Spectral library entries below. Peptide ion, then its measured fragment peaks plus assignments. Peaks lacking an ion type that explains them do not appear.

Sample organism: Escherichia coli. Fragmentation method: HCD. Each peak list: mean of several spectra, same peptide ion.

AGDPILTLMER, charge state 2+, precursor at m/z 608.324
(86.097, 999) "Imm-L/I"
(762.418, 959) "y6"
(649.334, 648) "y5"
(175.119, 324) "y1"
(875.501, 282) "y7"
(972.554, 215) "y8"
(129.066, 200) "b2"
(244.093, 182) "b3"
(548.285, 173) "y4"
(435.201, 137) "y3"
(101.071, 104) "a2"
(341.146, 93) "b4"
(326.169, 82) "internal DPI"
(454.230, 77) "b5"
(84.045, 72) "Imm-E-H2O"
Conf.: very strong, 99%

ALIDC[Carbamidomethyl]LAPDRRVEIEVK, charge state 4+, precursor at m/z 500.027
(157.134, 999) "a2"
(604.992, 679) "y15^3"
(246.181, 378) "y2"
(567.298, 350) "y14^3"
(147.113, 298) "y1"
(185.129, 288) "b2"
(129.102, 286) "y1-H2O"
(850.444, 282) "y14^2"
(514.814, 253) "y8^2"
(130.086, 223) "y1-NH3"
(528.955, 217) "y13^3"
(792.929, 137) "y13^2"
(841.440, 83) "y14-H2O^2"
(656.366, 78) "y11^2"
(712.913, 66) "y12^2"
(642.687, 56) "y16^3"
(229.155, 48) "y2-NH3"
(276.065, 47) "internal DC[Carbamidomethyl]"
(620.854, 45) "y10^2"
(460.186, 44) "internal DC[Carbamidomethyl]LA"
(133.043, 39) "Imm-C(cam)"
(647.862, 37) "y11-NH3^2"
Conf.: very strong, 99%

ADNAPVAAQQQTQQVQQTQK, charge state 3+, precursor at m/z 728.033
(301.114, 999) "b3"
(372.151, 611) "b4"
(632.337, 559) "y5"
(731.404, 480) "y6"
(1088.570, 446) "y9"
(376.219, 400) "y3"
(859.463, 395) "y7"
(344.157, 349) "a4"
(504.278, 311) "y4"
(169.133, 304) "internal PV-CO"
(257.125, 289) "internal QQ"
(987.522, 272) "y8"
(197.129, 252) "internal PV"
(615.312, 241) "y5-NH3"
(187.071, 222) "b2"
(568.275, 181) "b6"
(970.498, 170) "y8-NH3"
(1216.627, 155) "y10"
(469.206, 155) "b5"
(905.978, 152) "y16^2"
(842.440, 151) "y7-NH3"
(230.077, 146) "internal DN"
(639.312, 144) "b7"
(258.145, 141) "y2-NH3"
(710.346, 140) "b8"
(467.263, 138) "internal PVAAQ"
(283.104, 134) "b3-H2O"
(897.469, 127) "y16-NH3^2"
(595.320, 116) "internal PVAAQQ"
(1344.691, 108) "y11"
(614.326, 106) "y5-H2O"
(275.172, 100) "y2"
Conf.: very strong, 99%